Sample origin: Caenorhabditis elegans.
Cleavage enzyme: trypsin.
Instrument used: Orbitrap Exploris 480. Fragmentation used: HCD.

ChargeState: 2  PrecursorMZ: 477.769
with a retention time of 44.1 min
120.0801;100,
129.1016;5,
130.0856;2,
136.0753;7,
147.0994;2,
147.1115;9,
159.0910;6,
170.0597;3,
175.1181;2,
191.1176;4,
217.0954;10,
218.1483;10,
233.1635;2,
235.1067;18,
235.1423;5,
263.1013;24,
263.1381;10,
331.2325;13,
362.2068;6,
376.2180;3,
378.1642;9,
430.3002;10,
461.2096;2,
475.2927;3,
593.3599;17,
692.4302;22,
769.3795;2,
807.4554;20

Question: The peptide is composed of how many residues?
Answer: The peptide has 8 residues.

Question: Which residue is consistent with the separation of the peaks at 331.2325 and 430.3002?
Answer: Gap: 99.0677 | Match: valine (V) | Residue mass: 99.0684

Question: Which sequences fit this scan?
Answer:
- FDVYVLAK 99%

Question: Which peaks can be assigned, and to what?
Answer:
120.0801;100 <imm F>,
129.1016;5 <y1-H2O>,
130.0856;2 <y1-NH3>,
136.0753;7 <imm Y>,
147.0994;2 <?>,
147.1115;9 <y1>,
159.0910;6 <?>,
170.0597;3 <?>,
175.1181;2 <?>,
191.1176;4 <?>,
217.0954;10 <?>,
218.1483;10 <y2>,
233.1635;2 <?>,
235.1067;18 <a2>,
235.1423;5 <internal VY-CO>,
263.1013;24 <b2>,
263.1381;10 <internal VY>,
331.2325;13 <y3>,
362.2068;6 <internal VYV>,
376.2180;3 <internal YVL>,
378.1642;9 <internal DVY>,
430.3002;10 <y4>,
461.2096;2 <?>,
475.2927;3 <?>,
593.3599;17 <y5>,
692.4302;22 <y6>,
769.3795;2 <?>,
807.4554;20 <y7>